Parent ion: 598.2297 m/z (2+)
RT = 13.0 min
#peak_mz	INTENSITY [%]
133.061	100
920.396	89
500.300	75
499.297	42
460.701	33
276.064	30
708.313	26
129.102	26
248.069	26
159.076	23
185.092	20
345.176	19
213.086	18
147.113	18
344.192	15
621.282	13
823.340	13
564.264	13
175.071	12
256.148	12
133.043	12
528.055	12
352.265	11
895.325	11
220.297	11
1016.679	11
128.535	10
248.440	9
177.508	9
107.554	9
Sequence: DC(+57.02)PDSGSDQSK
Match confidence: 0.99
PTMs: carbamidomethylation on C2; Calculated monoisotopic mass: 1194.4459 Da; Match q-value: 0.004; From protein: Bm4910 (Bm4910, A0A0K0JGP5); Location: 115-125; Species: Brugia malayi; Stretches of unproven order: D1-C2, S7-S10
Assignments: y1 147.113, y5 564.264, y6 621.282, y7 708.313, y8 823.340, y9 920.396, y9 2+ 460.701, b2 276.064, y1-H2O 129.102, y3-H2O 344.192, y3-NH3 345.176, a2 248.069, int. PD-CO 185.092, int. PD 213.086, C(cam) immonium 133.043

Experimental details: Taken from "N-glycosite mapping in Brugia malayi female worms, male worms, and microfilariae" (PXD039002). The specimen is from Brugia malayi. Recorded for this sample: material: microfilariae; time: microfilariae; treatment: PNGase F deglycosylation in 18O water; extract: total tryptic peptides (no enrichment). Digestion of the proteins employed trypsin. For these measurements the instrument was Q Exactive and fragmentation was done by HCD.